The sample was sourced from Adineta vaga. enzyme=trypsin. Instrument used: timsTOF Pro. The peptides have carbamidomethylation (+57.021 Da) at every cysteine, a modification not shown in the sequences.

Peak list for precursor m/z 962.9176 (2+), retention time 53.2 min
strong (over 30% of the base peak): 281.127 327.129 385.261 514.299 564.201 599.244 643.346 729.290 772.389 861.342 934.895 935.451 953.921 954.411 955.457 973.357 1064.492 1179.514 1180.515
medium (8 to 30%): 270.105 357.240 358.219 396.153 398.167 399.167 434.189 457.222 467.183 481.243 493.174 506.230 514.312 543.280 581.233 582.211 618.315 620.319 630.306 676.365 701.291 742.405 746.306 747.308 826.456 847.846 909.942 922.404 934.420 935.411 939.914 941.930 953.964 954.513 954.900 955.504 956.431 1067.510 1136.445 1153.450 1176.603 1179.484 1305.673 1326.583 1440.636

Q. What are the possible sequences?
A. GPGDASNFDEYEEEPLR (high)

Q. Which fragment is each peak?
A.
mz,ion
327.129,b4
385.261,y3
398.167,b5
467.183,b6-H2O
514.299,y4
581.233,b7-H2O
582.211,b7-NH3
599.244,b7
643.346,y5
729.290,b8-NH3
746.306,b8
772.389,y6
861.342,b9
934.420,y16^2+
935.451,y7
953.921,prec-H2O^2+
954.411,prec-NH3^2+
973.357,b10-NH3
1064.492,y8
1153.450,b11
1179.514,y9
1180.515,y9 iso1
1326.583,y10
1440.636,y11

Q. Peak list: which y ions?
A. y3, y4, y5, y6, y7, y8, y9, y10, y11 and y16.

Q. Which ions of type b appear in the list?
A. b4, b5, b7, b8, b9 and b11.

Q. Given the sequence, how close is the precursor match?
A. The deviation from the calculated m/z of 962.9134 is +4.4 ppm.